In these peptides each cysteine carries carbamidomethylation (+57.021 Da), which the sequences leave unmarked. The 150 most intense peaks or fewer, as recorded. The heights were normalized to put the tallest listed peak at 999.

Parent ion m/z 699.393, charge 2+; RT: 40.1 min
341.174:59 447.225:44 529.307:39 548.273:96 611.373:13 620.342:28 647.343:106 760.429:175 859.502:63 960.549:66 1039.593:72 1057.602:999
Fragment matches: 1057.60 y(11); 760.43 y(8); 647.34 y(7); 548.27 y(6); 1039.59 y(11)-H2O; 960.55 y(10); 859.50 y(9); 447.23 y(5); 529.31 y(11)(2+); 620.34 b(6)-H2O; 611.37 PTVLVT internal
Likeliest peptide: (ac)-ANLPTVLVTGASGR (prob. 0.99)
Backbone bonds with an ion: 7 of 13
Neutral mass: 1396.771 Da
Order not fixed by the main ion series: A1-L3, G10-R14

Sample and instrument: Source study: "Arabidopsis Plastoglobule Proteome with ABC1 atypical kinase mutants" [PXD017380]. Taxonomy: Arabidopsis thaliana. Enzyme: trypsin. Instrument of acquisition: Q Exactive.